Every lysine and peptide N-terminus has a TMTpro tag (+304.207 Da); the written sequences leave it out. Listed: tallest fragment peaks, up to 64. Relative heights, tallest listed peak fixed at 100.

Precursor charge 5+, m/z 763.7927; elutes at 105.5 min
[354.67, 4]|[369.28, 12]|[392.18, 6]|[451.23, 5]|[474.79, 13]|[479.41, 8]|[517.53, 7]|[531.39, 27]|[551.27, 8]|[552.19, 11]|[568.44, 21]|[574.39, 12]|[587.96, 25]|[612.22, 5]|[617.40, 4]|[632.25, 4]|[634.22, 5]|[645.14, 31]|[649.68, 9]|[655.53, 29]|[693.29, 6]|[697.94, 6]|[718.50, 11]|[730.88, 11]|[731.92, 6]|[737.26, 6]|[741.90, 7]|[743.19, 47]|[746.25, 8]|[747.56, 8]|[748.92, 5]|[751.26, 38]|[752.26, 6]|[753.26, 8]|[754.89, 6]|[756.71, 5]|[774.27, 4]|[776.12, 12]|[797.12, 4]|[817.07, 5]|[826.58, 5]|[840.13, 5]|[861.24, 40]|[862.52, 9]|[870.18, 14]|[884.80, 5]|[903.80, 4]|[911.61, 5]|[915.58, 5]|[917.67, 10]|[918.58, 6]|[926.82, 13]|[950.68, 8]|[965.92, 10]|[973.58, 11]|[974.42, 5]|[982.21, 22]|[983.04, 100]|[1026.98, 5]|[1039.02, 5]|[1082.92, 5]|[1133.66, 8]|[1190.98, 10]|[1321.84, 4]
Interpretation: KPNIINFDTSLPTSHTYLGADM[Oxidation]EEFHGR (high, 98%)
Mods: oxidation on M22
Formula: C157[13C]14H262N40[15N]4O52S
Calculated monoisotopic mass: 3813.9282 Da
Precursor mass error: -0.3 ppm
Bond coverage: 11 of 27
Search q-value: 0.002
Taxon: Mus musculus
Precursor neutral mass: 3813.927 Da
Annotated peaks: y3 at 369.28 | y6 at 774.27 | y14^2+ at 840.13 | y17^2+ at 982.21 | y17^3+ at 655.53 | y18^2+ at 1039.02 | y21^2+ at 1190.98 | b3^2+ at 474.79 | b4^2+ at 531.39 | b5^2+ at 587.96 | b7^2+ at 718.50 | b8^2+ at 776.12 | b9^2+ at 826.58 | b10^2+ at 870.18 | b11^2+ at 926.82 | y17-H2O^2+ at 973.58 | b10-H2O^2+ at 861.24 | y5 or b6^2+ at 645.14

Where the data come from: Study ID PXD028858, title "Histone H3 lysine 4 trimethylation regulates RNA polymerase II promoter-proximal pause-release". Sample source (organism): Mus musculus. The digest was prepared with trypsin. Fragmentation by CID; spectra measured on Orbitrap Fusion Lumos. Fragment m/z values are accurate only to about 0.5.